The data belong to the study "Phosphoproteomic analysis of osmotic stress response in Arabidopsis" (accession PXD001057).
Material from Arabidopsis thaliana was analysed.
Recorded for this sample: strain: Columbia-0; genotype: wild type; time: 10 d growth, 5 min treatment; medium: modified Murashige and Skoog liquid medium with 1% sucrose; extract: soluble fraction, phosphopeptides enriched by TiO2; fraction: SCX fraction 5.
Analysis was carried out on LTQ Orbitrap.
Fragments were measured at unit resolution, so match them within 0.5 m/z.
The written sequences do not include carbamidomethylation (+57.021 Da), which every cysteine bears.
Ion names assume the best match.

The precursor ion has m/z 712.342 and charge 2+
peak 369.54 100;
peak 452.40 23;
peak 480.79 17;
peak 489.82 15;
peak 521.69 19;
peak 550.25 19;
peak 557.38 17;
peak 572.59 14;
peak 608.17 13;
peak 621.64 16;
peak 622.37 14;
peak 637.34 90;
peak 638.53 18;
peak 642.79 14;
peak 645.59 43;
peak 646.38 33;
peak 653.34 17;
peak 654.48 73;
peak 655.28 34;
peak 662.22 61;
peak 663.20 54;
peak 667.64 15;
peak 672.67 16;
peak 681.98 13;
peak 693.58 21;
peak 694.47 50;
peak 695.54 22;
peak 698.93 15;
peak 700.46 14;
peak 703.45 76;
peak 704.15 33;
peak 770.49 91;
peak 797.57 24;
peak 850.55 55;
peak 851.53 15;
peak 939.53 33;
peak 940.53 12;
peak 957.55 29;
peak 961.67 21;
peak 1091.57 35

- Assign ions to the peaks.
  550.25 y4, 637.34 y5 +S, 850.55 y7 +NV, 489.82 y8^2 +Q, 1091.57 y9 +I, 452.40 y4-H3PO4, 480.79 y8-H2O^2, 557.38 b5-NH3, 770.49 b7-NH3, 957.55 b9-H3PO4, 703.45 p-H2O^2, 638.53 y5+i, 851.53 y7+i

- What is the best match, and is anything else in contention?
    QGFIQNVST[Phospho]PPR 85%
  QGFIQNVS[Phospho]TPPR 15%

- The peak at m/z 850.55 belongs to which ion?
  m/z 850.55: y7, the last 7 residues (NVSTPPR), charge 1+.